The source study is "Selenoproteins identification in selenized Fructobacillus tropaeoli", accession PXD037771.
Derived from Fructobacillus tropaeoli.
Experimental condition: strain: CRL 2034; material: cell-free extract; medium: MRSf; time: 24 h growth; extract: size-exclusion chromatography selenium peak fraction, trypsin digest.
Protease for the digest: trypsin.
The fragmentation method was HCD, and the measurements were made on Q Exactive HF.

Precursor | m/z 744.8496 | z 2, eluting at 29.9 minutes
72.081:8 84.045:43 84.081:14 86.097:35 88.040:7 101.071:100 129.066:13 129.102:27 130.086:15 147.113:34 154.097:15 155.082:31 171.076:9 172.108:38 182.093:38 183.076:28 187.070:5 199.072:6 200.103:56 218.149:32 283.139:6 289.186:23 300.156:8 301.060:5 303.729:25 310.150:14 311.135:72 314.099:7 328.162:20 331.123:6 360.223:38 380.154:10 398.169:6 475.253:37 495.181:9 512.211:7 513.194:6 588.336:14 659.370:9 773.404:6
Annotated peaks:
y1 +K	147.11
y2 +A	218.15
y3 +A	289.19
y4 +A	360.22
y5 +D	475.25
y6 +I	588.34
y7 +A	659.37
y8 +N	773.40
b2 +QA	200.10
b3 +Q	328.16
y1-H2O	129.10
y1-NH3	130.09
b2-H2O	182.09
b2-NH3	183.08
b3-H2O	310.15
b3-NH3	311.14
b4-NH3	398.17
b5-H2O	512.21
b5-NH3	513.19
a1	101.07
a2	172.11
internal DA	187.07
internal AID	300.16
internal QSD	331.12
imm Q-NH3	84.05
imm K-NH3	84.08
imm L/I	86.10
imm D	88.04
Best match: QAQSDADNAIDAAAK
Confidence: high, 99%
Modified residues: none
Error: -0.4 ppm
Explained intensity: 84%
Cleavages seen: 10 of 14
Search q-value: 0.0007
Protein's organism: Fructobacillus tropaeoli
Measured neutral mass: 1487.685 Da
Termini: one end was not made by the enzyme
Residues whose order the peaks leave open: Q1-A2, S4-D7